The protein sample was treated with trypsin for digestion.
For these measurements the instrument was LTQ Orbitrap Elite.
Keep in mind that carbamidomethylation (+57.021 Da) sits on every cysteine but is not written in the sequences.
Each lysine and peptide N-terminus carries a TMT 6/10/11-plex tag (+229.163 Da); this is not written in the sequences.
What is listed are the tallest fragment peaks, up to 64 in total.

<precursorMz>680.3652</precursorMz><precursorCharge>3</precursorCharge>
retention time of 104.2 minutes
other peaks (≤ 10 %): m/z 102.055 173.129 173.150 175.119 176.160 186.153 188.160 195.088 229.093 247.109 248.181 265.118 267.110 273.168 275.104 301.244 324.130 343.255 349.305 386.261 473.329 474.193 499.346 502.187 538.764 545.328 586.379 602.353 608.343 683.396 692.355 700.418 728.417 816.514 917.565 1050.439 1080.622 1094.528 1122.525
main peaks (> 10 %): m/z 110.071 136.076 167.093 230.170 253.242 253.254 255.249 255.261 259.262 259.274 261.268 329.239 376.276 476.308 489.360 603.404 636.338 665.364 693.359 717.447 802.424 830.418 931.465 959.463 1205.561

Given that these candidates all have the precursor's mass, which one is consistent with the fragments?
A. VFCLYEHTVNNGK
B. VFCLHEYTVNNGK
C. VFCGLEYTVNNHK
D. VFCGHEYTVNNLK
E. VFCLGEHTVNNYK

The answer is VFCGHEYTVNNLK, option D.

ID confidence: confident
Ions assigned:
| m/z | ion |
|---|---|
| 802.424 | a5 |
| 693.359 | b4 |
| 110.071 | imm H |
| 230.170 | whole tag |
| 830.418 | b5 |
| 376.276 | y1 |
| 959.463 | b6 |
| 636.338 | b3 |
| 717.447 | y4 |
| 489.360 | y2 |
| 329.239 | b1 |
| 476.308 | b2 |
| 931.465 | a6 |
| 603.404 | y3 |
| 167.093 | int. GH-CO |
| 1205.561 | b8-H2O |
| 665.364 | a4 |
| 136.076 | imm Y |
| 608.343 | a3 |
| 816.514 | y5 |
| 301.244 | a1 |
| 700.418 | y4-NH3 |
| 1122.525 | b7 |
| 917.565 | y6 |
| 1080.622 | y7 |
| 229.093 | int. NN |
| 265.118 | int. YT |
| 1094.528 | a7 |
| 102.055 | imm E |
| 247.109 | int. YT-H2O |
| 324.130 | int. GHE |
| 586.379 | y3-NH3 |
| 195.088 | int. GH |
| 267.110 | int. HE |
| 502.187 | int. FCGH |